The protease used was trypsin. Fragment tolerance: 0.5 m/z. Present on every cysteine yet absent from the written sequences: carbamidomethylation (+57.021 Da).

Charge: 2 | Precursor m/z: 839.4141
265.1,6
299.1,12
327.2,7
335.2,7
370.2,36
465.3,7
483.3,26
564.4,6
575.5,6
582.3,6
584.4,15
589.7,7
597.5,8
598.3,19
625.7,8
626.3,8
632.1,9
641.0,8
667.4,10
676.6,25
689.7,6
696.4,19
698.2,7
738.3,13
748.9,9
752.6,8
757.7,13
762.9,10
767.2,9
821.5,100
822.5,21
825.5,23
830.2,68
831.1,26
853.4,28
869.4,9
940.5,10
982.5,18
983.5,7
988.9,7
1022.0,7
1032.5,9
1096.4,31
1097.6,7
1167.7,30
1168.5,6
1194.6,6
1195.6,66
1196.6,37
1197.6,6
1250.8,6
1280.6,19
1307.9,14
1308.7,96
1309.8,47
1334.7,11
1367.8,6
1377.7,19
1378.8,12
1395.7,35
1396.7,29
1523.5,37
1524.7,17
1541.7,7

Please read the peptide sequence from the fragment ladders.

The precursor ion (m/z 839.4141, charge 2+) has a neutral mass of 1676.814 Da.

y ladder as read from the C-terminus, with water plus a proton (19.018) as the base:
y(n) 370.2: +351.2 = a gap, not read here
y(n) 483.3: +113.1 = L/I
y(n) 582.3: +99.0 = V
y(n) 696.4: +114.1 = N
y(n) 825.5: +129.1 = E
y(n) 940.5: +115.0 = D
y(n) 1250.8: +310.3 = possibly F + Y, or M(+15.99) + Y
From the last y ion to the intact peptide (MH+): 427.0 = a gap, not read here

b series, read from the N-terminus, beginning at a proton (1.007):
b2 327.2: +326.2 = maybe Y + Y
b(n) 738.3: +411.1 = a gap, not read here
b(n) 853.4: +115.1 = D
b(n) 982.5: +129.1 = E
b(n) 1096.4: +113.9 = N
b(n) 1195.6: +99.2 = V
b(n) 1308.7: +113.1 = L/I
b(n) 1395.7: +87.0 = S
What remains between the final b ion and the whole peptide (MH+, less water)? 264.1 = possibly T + Y

From b 327.2, y 1250.8 and the neutral mass: 100.8 = T

These steps get as far as (326.2 Da)T(310.3 Da)DENVLS(264.1 Da), leaving the gaps open. Read L as L or I.

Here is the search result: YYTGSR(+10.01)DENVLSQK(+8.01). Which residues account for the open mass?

326.2 Da is YY, whose residues add up to 326.127.
310.3 Da is GSR(+10.01), whose residues add up to 310.163.
264.1 Da is QK(+8.01), whose residues add up to 264.168.
Its calculated mass is 1676.812 Da, and the precursor gives 1676.814.

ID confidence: almost certain, 99%
Peak annotations: {"1308.7": "b11", "830.2": "precursor-18(2+)", "1195.6": "b10", "1309.8": "b11 13C", "1196.6": "b10 13C", "370.2": "y3", "1395.7": "b12", "1096.4": "b9", "1396.7": "b12 13C", "853.4": "b7", "483.3": "y4", "676.6": "y12(2+)", "825.5": "y7", "1377.7": "b12-18", "696.4": "y6", "598.3": "b10(2+)", "1280.6": "a11", "982.5": "b8", "738.3": "b6", "1378.8": "b12-18 13C", "299.1": "a2", "1334.7": "y12-17", "667.4": "y12-18(2+)", "940.5": "y8", "748.9": "y13-18(2+)", "597.5": "y10(2+)", "983.5": "b8 13C", "327.2": "b2", "465.3": "y4-18", "1097.6": "b9 13C", "1250.8": "y11", "1367.8": "a12", "582.3": "y5", "564.4": "y5-18"}